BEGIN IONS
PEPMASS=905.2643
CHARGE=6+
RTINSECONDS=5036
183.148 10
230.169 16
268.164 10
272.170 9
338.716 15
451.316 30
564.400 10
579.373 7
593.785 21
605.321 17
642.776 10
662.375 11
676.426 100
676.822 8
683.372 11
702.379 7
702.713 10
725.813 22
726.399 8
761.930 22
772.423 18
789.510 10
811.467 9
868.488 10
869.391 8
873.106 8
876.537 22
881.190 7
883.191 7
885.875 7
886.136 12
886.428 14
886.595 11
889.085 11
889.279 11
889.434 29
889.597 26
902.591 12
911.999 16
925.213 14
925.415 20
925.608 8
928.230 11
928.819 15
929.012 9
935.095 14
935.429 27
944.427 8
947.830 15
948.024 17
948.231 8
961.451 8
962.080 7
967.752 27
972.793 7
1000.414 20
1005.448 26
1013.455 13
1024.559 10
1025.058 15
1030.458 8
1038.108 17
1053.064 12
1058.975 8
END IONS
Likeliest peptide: (+304.21)-K(+304.21)GAAEEEQQDS(+79.97)GS(+79.97)EPRGDEDDIPLGPQSNVSLLDQHQHLK(+304.21) (0.80)
Precursor neutral mass: 5425.542 Da
Peak assignments: 451.316 y1, 564.400 y2, 761.930 y10++, 811.467 y11++, 868.488 y12++, 911.999 y13++, 1024.559 y15++, 683.372 y15+++, 1053.064 y16++, 702.379 y16+++, 772.423 y18+++, 662.375 b7++, 726.399 b8++, 962.080 b20+++, 1000.414 b21+++, 1038.108 b22+++, 1058.975 b14-H3PO4++, 268.164 PLG internal, 702.713 y16+++ isotope, 1025.058 y15++ isotope

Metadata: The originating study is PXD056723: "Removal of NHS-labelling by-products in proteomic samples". Species in the dataset: Homo sapiens and Bos taurus. The study develops a post-labelling treatment to reverse over-labelling of serine, threonine and tyrosine residues by NHS-ester isobaric (TMT) reagents, aiming to improve identification and quantitation. A BSA/casein digest was treated with methanol, ammonium hydroxide, hydroxylamine or methylamine, and TMTpro-labelled Expi293 human cell peptides were quenched with Tris, hydroxylamine or methylamine, then pooled and phospho-enriched to test compatibility with phosphopeptides. enzyme=trypsin. Run on Orbitrap Ascend, fragmented with HCD.